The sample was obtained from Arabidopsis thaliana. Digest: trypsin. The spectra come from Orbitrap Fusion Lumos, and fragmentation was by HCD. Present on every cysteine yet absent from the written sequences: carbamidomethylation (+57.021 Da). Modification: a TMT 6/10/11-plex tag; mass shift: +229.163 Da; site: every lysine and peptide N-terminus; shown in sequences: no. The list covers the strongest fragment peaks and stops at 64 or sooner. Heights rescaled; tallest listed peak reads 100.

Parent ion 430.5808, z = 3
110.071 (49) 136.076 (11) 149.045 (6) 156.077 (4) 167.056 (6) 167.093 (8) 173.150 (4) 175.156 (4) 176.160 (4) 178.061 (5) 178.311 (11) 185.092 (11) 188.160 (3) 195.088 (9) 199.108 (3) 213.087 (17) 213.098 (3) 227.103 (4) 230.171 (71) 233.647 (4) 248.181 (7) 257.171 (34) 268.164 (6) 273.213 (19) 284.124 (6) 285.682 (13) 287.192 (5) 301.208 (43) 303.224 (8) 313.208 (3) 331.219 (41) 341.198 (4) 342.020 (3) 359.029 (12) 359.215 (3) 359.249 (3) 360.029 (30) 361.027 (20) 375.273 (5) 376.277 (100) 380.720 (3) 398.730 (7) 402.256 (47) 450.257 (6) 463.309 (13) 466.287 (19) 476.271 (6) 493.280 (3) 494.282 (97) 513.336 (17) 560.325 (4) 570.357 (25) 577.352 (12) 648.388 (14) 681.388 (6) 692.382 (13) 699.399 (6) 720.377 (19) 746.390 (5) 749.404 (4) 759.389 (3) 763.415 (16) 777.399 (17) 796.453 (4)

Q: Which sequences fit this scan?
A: TYPEGHK (confident)

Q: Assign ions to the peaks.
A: 110.071 imm. H, 136.076 imm. Y, 167.093 int. GH-CO, 195.088 int. GH, 199.108 int. PE-CO, 227.103 int. PE, 230.171 cleaved tag, 257.171 y2++, 284.124 int. PEG, 285.682 y3++, 303.224 a1, 331.219 b1, 341.198 y4-H2O++, 359.249 y1-NH3, 376.277 y1, 398.730 y5++, 466.287 a2, 476.271 b2-H2O, 494.282 b2, 513.336 y2, 570.357 y3, 681.388 y4-H2O, 692.382 a4, 699.399 y4, 720.377 b4, 749.404 a5, 759.389 b5-H2O, 777.399 b5, 796.453 y5

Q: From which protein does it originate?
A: COP9 signalosome complex subunit 5a (CSN5A, Q8LAZ7), residues 192 to 198.

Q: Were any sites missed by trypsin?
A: Missed cleavages: none.

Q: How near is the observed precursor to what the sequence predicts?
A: The m/z calculates to 430.5800, so the error is +1.9 ppm.